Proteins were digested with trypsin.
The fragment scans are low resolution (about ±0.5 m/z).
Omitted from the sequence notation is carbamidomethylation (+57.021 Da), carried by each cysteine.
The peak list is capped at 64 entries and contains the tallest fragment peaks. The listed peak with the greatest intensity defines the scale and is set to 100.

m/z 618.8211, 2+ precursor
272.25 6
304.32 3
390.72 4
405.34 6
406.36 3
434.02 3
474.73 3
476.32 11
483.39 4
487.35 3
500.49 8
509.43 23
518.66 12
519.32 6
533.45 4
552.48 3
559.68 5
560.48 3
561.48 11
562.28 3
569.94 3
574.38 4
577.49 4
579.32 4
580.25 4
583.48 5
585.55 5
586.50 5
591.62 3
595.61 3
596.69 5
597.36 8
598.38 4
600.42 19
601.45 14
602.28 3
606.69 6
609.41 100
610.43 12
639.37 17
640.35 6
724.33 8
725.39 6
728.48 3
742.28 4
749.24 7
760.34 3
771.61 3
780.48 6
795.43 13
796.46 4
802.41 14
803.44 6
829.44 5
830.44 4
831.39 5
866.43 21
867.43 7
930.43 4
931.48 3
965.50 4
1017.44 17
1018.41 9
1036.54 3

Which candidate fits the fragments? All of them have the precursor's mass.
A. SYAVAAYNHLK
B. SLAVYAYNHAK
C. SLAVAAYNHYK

The answer is C, SLAVAAYNHYK.

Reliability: 0.99
Marked peaks:
mz,ion
561.48,y4
724.33,y5
795.43,y6
866.43,y7
965.50,y8
1036.54,y9
272.25,b3
609.41,p-H2O 2+
562.28,y4 isotope
796.46,y6 isotope
867.43,y7 isotope